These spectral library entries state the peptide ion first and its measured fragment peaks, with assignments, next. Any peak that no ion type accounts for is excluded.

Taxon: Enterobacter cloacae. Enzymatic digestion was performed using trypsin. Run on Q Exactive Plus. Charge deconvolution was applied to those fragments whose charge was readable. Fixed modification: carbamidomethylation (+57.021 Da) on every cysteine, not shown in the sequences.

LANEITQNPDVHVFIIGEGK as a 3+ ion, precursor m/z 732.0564
<pre>
1. x=157.13, int=238, ann=a2
2. x=185.13, int=293, ann=b2
3. x=204.13, int=234, ann=y2
4. x=244.09, int=503, ann=internal-GEG
5. x=299.17, int=213, ann=b3
6. x=428.21, int=318, ann=b4
7. x=503.29, int=276, ann=y5
8. x=763.44, int=440, ann=y7
9. x=999.57, int=314, ann=y9
10. x=1098.64, int=300, ann=y10
11. x=1310.72, int=999, ann=y12
12. x=1424.76, int=648, ann=y13
13. x=1535.80, int=328, ann=y14-17
14. x=1653.87, int=984, ann=y15
15. x=1766.95, int=310, ann=y16
</pre>
Posterior probability: 0.99

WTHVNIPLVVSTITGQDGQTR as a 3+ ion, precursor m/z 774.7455
<pre>
1. x=175.12, int=79, ann=y1
2. x=183.15, int=42, ann=internal-IP-28
3. x=186.09, int=47, ann=internal-GQ
4. x=187.14, int=39, ann=internal-TI-28
5. x=197.13, int=32, ann=internal-TI-18
6. x=211.15, int=78, ann=internal-IP
7. x=215.14, int=63, ann=internal-TI
8. x=276.17, int=34, ann=y2
9. x=310.21, int=56, ann=internal-PLV
10. x=461.25, int=265, ann=y4
11. x=524.27, int=37, ann=b4
12. x=576.28, int=109, ann=y5
13. x=580.33, int=76, ann=b10^2
14. x=638.31, int=60, ann=b5
15. x=704.34, int=84, ann=y6
16. x=734.37, int=57, ann=b6-17
17. x=751.39, int=355, ann=b6
18. x=761.36, int=639, ann=y7
19. x=848.45, int=135, ann=b7
20. x=862.40, int=999, ann=y8
21. x=933.54, int=54, ann=a8
22. x=961.53, int=427, ann=b8
23. x=975.49, int=306, ann=y9
24. x=1032.61, int=64, ann=a9
25. x=1060.60, int=647, ann=b9
26. x=1076.54, int=137, ann=y10
27. x=1159.66, int=59, ann=b10
28. x=1163.57, int=257, ann=y11
29. x=1262.64, int=41, ann=y12
</pre>
Posterior probability: 0.99

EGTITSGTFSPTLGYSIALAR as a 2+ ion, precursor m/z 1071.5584
<pre>
1. x=175.12, int=46, ann=y1
2. x=246.16, int=46, ann=y2
3. x=270.11, int=125, ann=b3-18
4. x=288.12, int=141, ann=b3
5. x=359.24, int=41, ann=y3
6. x=373.21, int=55, ann=internal-GTIT
7. x=383.19, int=68, ann=b4-18
8. x=430.28, int=83, ann=y4
9. x=484.24, int=125, ann=b5-18
10. x=571.28, int=42, ann=b6-18
11. x=628.29, int=32, ann=b7-18
12. x=630.39, int=96, ann=y6
13. x=729.34, int=63, ann=b8-18
14. x=793.46, int=44, ann=y7
15. x=850.48, int=265, ann=y8
16. x=876.41, int=39, ann=b9-18
17. x=1064.61, int=41, ann=y10
18. x=1161.66, int=999, ann=y11
19. x=1248.70, int=706, ann=y12
20. x=1395.76, int=481, ann=y13
21. x=1496.81, int=225, ann=y14
22. x=1535.82, int=51, ann=y15-18
23. x=1553.83, int=441, ann=y15
24. x=1622.85, int=74, ann=y16-18
25. x=1640.87, int=499, ann=y16
26. x=1723.90, int=64, ann=y17-18
27. x=1741.91, int=450, ann=y17
</pre>
Posterior probability: 0.99

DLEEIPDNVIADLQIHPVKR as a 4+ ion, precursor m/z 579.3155
<pre>
1. x=175.12, int=140, ann=y1
2. x=201.12, int=553, ann=a2
3. x=213.09, int=99, ann=internal-PD
4. x=229.12, int=212, ann=b2
5. x=242.15, int=70, ann=internal-LQ
6. x=259.09, int=170, ann=internal-EE
7. x=300.16, int=149, ann=internal-IAD
8. x=327.13, int=292, ann=internal-PDN
9. x=358.16, int=136, ann=b3
10. x=426.20, int=160, ann=internal-PDNV
11. x=428.21, int=88, ann=internal-ADLQ
12. x=487.20, int=322, ann=b4
13. x=499.34, int=581, ann=y4
14. x=600.29, int=140, ann=b5
15. x=636.39, int=579, ann=y5
16. x=749.48, int=344, ann=y6
17. x=860.52, int=83, ann=y7-17
18. x=877.54, int=234, ann=y7
19. x=926.41, int=97, ann=b8
20. x=990.62, int=370, ann=y8
21. x=1105.65, int=370, ann=y9
22. x=1176.69, int=999, ann=y10
23. x=1289.77, int=886, ann=y11
24. x=1388.84, int=70, ann=y12
25. x=1502.88, int=70, ann=y13
26. x=1617.91, int=59, ann=y14
27. x=1697.95, int=68, ann=y15-17
28. x=1714.96, int=148, ann=y15
</pre>
Posterior probability: 0.99

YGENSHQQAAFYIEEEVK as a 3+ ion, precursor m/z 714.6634
<pre>
1. x=221.09, int=224, ann=b2
2. x=246.18, int=216, ann=y2
3. x=504.27, int=224, ann=y4
4. x=633.31, int=609, ann=y5
5. x=746.39, int=872, ann=y6
6. x=909.46, int=999, ann=y7
7. x=944.39, int=256, ann=b8
8. x=987.43, int=201, ann=a9
9. x=1015.42, int=457, ann=b9
10. x=1056.53, int=704, ann=y8
11. x=1086.47, int=494, ann=b10
12. x=1127.57, int=336, ann=y9
13. x=1233.53, int=278, ann=b11
14. x=1978.92, int=432, ann=y17
</pre>
Posterior probability: 0.99